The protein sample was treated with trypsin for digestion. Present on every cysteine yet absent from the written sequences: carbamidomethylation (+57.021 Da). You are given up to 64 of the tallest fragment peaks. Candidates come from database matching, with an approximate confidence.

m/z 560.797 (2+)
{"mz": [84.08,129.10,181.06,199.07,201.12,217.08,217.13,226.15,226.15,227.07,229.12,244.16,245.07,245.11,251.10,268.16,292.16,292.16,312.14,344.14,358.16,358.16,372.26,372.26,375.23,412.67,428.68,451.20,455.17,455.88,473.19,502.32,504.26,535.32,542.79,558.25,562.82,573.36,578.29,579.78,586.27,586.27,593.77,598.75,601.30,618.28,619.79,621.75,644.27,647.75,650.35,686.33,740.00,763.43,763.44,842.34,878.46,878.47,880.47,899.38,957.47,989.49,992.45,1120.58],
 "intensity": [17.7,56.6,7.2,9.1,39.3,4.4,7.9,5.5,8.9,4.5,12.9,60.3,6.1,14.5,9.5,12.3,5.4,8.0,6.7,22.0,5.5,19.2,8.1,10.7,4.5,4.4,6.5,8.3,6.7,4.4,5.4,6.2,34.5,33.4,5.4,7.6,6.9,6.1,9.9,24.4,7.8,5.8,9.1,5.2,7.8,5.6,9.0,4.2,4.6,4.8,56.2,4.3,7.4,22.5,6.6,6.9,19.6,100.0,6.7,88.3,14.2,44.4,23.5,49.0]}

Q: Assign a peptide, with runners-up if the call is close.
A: LEDLDYKPK
P(correct): 0.99
Alternative assignments: n/a

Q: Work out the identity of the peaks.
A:
y2-H2O: 226.15
y2: 244.16
y4^2+: 268.16
internal-DLD: 344.14
b3: 358.16
y3: 372.26
internal-EDLD: 473.19
y8^2+: 504.26
y4: 535.32
b5: 586.27
y5: 650.35
y6: 763.43
y7: 878.47
b8-NH3: 957.47
y8-H2O: 989.49
prec: 1120.58

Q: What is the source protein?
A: Zinc-containing ferredoxin (CPM_0273, A0A1N5SNY9), residues 4 to 12.

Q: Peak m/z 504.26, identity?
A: The identity of the m/z 504.26 peak is y8^2+: the last 8 residues (EDLDYKPK), charge 2+.